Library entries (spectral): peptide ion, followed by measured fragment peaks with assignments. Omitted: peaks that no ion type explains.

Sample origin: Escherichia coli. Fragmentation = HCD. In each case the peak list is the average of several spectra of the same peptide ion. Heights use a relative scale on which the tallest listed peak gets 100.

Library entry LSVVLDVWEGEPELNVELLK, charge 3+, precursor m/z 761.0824
159.0921 55 immonium W
173.1291 17 a2
187.1445 21 y3++
201.1240 28 b2
260.1971 22 y2
282.1818 30 b3-H2O
300.1919 15 b3
399.2606 18 b4
527.8126 70 y9++
553.2995 15 int PELNV
583.3266 24 y10-H2O++
715.4403 26 y6
828.5261 30 y7
829.5182 14 y7 13C
957.5572 18 y8
1054.6183 100 y9
1240.6840 22 y11
ID confidence: confident

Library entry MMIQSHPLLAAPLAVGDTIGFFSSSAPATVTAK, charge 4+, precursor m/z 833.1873
104.0532 8 immonium M
120.0811 92 immonium F
129.1025 11 y1-H2O
147.1130 10 y1
173.0559 24 int GD
183.1494 17 int PL-CO
197.1285 8 int TI-H2O
211.1442 18 int PL
215.1391 7 int TI
235.0934 13 a2
252.1341 9 int PAT-H2O
256.0930 6 int GDT-H2O
263.0886 16 b2
270.1448 7 int PAT
274.1031 10 int GDT
319.1986 23 y3
341.1819 6 int APAT
344.2052 9 y7++
381.2495 7 int PLAV
418.2658 9 y4
519.3107 13 y5
526.2737 9 b9++
553.2979 10 int PLAVGD
561.7932 13 b10++
597.3126 17 b11++
645.8394 20 b12++
687.4024 100 y7
702.3815 16 b13++
728.3203 12 b6
737.8992 24 b14++
758.4413 31 y8
787.4322 6 b15++
845.4719 31 y9
923.9763 8 b18++
932.5046 36 y10
938.4560 8 b8
1019.5362 51 y11
1051.5424 14 b9
1122.5795 27 b10
1166.6008 24 y12
1193.6158 82 b11
1313.6686 7 y13
1370.6931 21 y14
1403.7484 8 b13
1474.7944 12 b14
ID confidence: confident